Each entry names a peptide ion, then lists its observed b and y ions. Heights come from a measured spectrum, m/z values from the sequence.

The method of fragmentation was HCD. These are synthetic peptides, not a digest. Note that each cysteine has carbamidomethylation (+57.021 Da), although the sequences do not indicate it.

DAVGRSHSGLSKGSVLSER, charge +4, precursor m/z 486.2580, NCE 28
1. 175.119  6 y1
2. 187.071  22 b2
3. 196.100  1 y3(2+)
4. 252.642  2 y4(2+)
5. 286.140  3 b3
6. 302.177  1 y5(2+)
7. 304.162  2 y2
8. 362.180  12 b7(2+)
9. 391.194  25 y3
10. 405.696  7 b8(2+)
11. 407.226  1 y12(3+)
12. 418.218  1 b13(3+)
13. 434.207  2 b9(2+)
14. 438.251  3 y8(2+)
15. 447.229  3 b14(3+)
16. 452.913  1 y13(3+)
17. 480.251  5 b15(3+)
18. 490.749  2 b10(2+)
19. 499.262  1 b5
20. 504.278  37 y4
21. 517.946  1 b16(3+)
22. 533.957  2 y15(3+)
23. 534.265  5 b11(2+)
24. 538.309  3 y10(2+)
25. 546.957  10 b17(3+)
26. 552.964  79 y16(3+)
27. 566.820  13 y11(2+)
28. 585.987  100 y17(3+)
29. 589.971  1 b18(3+)
30. 598.313  7 b12(2+)
31. 603.346  7 y5
32. 609.666  5 y18(3+)
33. 610.336  27 y12(2+)
34. 626.823  5 b13(2+)
35. 670.339  2 b14(2+)
36. 690.378  4 y6
37. 719.873  2 b15(2+)
38. 722.381  1 y14(2+)
39. 723.353  2 b7
40. 747.400  14 y7
41. 875.495  2 y8
42. 962.527  1 y9
43. 980.491  1 b10

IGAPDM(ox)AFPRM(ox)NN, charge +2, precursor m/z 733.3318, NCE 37
1. 133.061  9 y1
2. 171.113  77 b2
3. 242.150  15 b3
4. 247.104  4 y2
5. 394.139  3 y3
6. 454.230  1 b5
7. 506.721  1 y8(2+)
8. 550.240  31 y4
9. 564.234  2 y9(2+)
10. 601.265  1 b6
11. 612.760  18 y10(2+)
12. 647.293  100 y5
13. 672.302  1 b7
14. 794.361  31 y6
15. 865.398  25 y7
16. 1012.434  8 y8
17. 1127.461  11 y9
18. 1352.572  2 y12

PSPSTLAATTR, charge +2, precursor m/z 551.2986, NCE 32
1. 175.119  3 y1
2. 185.092  37 b2
3. 276.167  1 y2
4. 282.145  1 b3
5. 316.690  2 y6(2+)
6. 369.177  2 b4
7. 377.214  3 y3
8. 448.251  12 y4
9. 459.256  100 y9(2+)
10. 502.772  15 y10(2+)
11. 519.289  36 y5
12. 583.309  1 b6
13. 632.373  32 y6
14. 733.420  33 y7
15. 820.452  34 y8
16. 917.505  74 y9
17. 1004.537  16 y10

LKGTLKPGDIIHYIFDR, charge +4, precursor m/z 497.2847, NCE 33
1. 175.119  20 y1
2. 242.186  20 b2
3. 400.255  8 b4
4. 425.714  30 y6(2+)
5. 437.214  31 y3
6. 449.235  40 y11(3+)
7. 455.771  5 b9(2+)
8. 482.256  4 y7(2+)
9. 491.933  5 y12(3+)
10. 512.313  4 b10(2+)
11. 513.340  6 b5
12. 538.798  4 y8(2+)
13. 550.298  37 y4
14. 563.310  4 y14(3+)
15. 582.318  55 y15(3+)
16. 596.311  5 y9(2+)
17. 624.822  20 y10(2+)
18. 625.016  24 y16(3+)
19. 637.385  10 b12(2+)
20. 641.434  4 b6
21. 673.349  100 y11(2+)
22. 713.362  50 y5
23. 737.396  8 y12(2+)
24. 850.421  35 y6
25. 963.505  8 y7
26. 1023.620  5 b10

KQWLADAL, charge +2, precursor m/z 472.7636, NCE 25
1. 132.102  75 y1
2. 203.139  38 y2
3. 257.161  5 b2
4. 314.184  4 b5(2+)
5. 318.166  8 y3
6. 371.698  15 b6(2+)
7. 389.203  6 y4
8. 407.216  10 b7(2+)
9. 443.240  11 b3
10. 502.287  4 y5
11. 556.324  26 b4
12. 627.361  30 b5
13. 688.366  5 y6
14. 742.388  75 b6
15. 813.425  100 b7

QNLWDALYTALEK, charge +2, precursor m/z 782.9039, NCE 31
1. 147.113  15 y1
2. 243.109  69 b2
3. 276.155  13 y2
4. 356.193  49 b3
5. 389.239  13 y3
6. 460.277  19 y4
7. 561.324  33 y5
8. 657.299  4 b5
9. 724.388  51 y6
10. 837.472  34 y7
11. 908.509  54 y8
12. 1023.536  100 y9
13. 1209.615  73 y10
14. 1322.699  28 y11

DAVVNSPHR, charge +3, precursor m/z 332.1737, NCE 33
1. 175.119  100 y1
2. 187.071  13 b2
3. 312.178  25 y2
4. 409.231  28 y3
5. 496.263  33 y4
6. 610.306  64 y5
7. 709.374  13 y6

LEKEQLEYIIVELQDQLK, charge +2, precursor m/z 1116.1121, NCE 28
1. 147.113  5 y1
2. 243.134  4 b2
3. 260.197  9 y2
4. 371.229  13 b3
5. 388.255  15 y3
6. 500.271  39 b4
7. 503.282  20 y4
8. 628.330  32 b5
9. 631.341  19 y5
10. 741.414  37 b6
11. 744.425  30 y6
12. 870.457  28 b7
13. 873.468  65 y7
14. 972.536  67 y8
15. 986.517  9 b16(2+)
16. 995.049  72 y16(2+)
17. 1033.520  36 b8
18. 1043.059  3 b17(2+)
19. 1059.570  11 y17(2+)
20. 1085.620  100 y9
21. 1146.604  54 b9
22. 1198.704  64 y10
23. 1259.688  29 b10
24. 1358.757  23 b11
25. 1361.767  73 y11
26. 1487.799  14 b12
27. 1490.810  83 y12
28. 1600.883  8 b13
29. 1603.894  46 y13
30. 1728.942  4 b14
31. 1731.953  25 y14
32. 1843.969  8 b15
33. 1860.995  26 y15